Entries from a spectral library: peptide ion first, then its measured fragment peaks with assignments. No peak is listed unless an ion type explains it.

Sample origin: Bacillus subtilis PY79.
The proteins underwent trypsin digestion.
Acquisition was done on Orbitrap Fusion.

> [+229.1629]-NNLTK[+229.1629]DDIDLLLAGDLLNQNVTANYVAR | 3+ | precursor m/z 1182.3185
<peaks>
'136.076': 1 "Imm-Y"
'175.119': 4 "y1"
'230.170': 9 "intact tag"
'246.156': 1 "y2"
'344.214': 3 "b1"
'357.178': 1 "int LAGD"
'458.257': 3 "b2"
'508.289': 20 "y4"
'543.346': 2 "a3"
'571.342': 3 "b3"
'605.306': 1 "y5-NH3"
'672.389': 1 "b4"
'735.404': 1 "b9-H2O++"
'794.418': 1 "y7"
'1007.528': 1 "y9"
'1029.653': 2 "b5"
'1118.563': 1 "y10-NH3"
'1135.588': 8 "y10"
'1144.669': 11 "b6"
'1242.681': 2 "b7-NH3"
'1259.696': 36 "b7"
'1372.788': 4 "b8"
'1470.792': 7 "b9-NH3"
'1487.815': 100 "b9"
'1572.903': 5 "a10"
'1582.874': 2 "b10-H2O"
'1583.877': 2 "b10-NH3"
'1600.898': 36 "b10"
'1685.988': 5 "a11"
'1713.983': 23 "b11"
'1799.070': 1 "a12"
'1827.069': 8 "b12"
'1898.102': 3 "b13"
'2052.134': 1 "b15-H2O"
'2070.152': 10 "b15"
</peaks>
Conf.: 99%

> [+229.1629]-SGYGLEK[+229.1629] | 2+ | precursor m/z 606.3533
<peaks>
'136.076': 7 "Imm-Y"
'230.171': 100 "intact tag"
'289.208': 5 "a1"
'317.203': 12 "b1"
'374.225': 11 "b2"
'376.277': 49 "y1"
'487.309': 4 "y2-H2O"
'505.322': 10 "y2"
'509.294': 11 "a3"
'537.289': 9 "b3"
'594.311': 15 "b4"
'597.354': 4 "prec-H2O++"
'618.405': 6 "y3"
'675.427': 14 "y4"
'679.400': 8 "a5"
'707.395': 13 "b5"
'808.444': 5 "a6"
'836.439': 18 "b6"
'838.491': 6 "y5"
'895.512': 11 "y6"
</peaks>
Conf.: 99%